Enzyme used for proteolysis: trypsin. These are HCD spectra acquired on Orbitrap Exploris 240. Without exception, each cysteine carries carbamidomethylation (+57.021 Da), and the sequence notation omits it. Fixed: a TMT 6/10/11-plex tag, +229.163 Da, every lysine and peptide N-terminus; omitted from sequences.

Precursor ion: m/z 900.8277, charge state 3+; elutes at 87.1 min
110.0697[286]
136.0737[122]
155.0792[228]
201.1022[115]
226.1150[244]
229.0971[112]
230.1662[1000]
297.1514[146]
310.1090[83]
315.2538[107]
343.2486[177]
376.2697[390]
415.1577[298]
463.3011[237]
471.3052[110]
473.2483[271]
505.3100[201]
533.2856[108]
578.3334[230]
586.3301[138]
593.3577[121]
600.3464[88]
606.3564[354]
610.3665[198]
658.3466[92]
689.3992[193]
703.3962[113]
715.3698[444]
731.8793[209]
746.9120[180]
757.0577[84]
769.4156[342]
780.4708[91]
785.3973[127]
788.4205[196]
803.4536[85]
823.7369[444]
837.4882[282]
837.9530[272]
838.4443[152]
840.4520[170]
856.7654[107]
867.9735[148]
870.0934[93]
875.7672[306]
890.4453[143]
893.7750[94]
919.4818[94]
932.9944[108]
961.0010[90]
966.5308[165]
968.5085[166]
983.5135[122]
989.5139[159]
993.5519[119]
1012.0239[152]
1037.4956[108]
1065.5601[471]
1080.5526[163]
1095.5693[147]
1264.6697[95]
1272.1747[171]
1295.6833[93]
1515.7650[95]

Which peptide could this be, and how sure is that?
LQEDLKGYSIEEGGLFSK 99%

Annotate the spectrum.
imm. Y at 136.0737; tag ion at 230.1662; a1 at 315.2538; b1 at 343.2486; y1 at 376.2697; y2 at 463.3011; b2 at 471.3052; b6(2+) at 593.3577; b3 at 600.3464; y3 at 610.3665; b8(2+) at 703.3962; b4 at 715.3698; b9(2+) at 746.9120; y5 at 780.4708; b10(2+) at 803.4536; y6 at 837.4882; b11(2+) at 867.9735; b13(2+) at 961.0010; y7 at 966.5308; b14(2+) at 989.5139; y14(2+) at 993.5519; y8 at 1095.5693; y10 at 1295.6833; y12 at 1515.7650
Further peaks fit a co-eluting peptide: QDLPKDCFIVYQGHHGDVGAPMADVILPGAAYTEK (5+), giving b2 at 473.2483; y2 at 505.3100; b3 at 586.3301; y3 at 606.3564; y4 at 769.4156; y5 at 840.4520; y7 at 968.5085; y8 at 1065.5601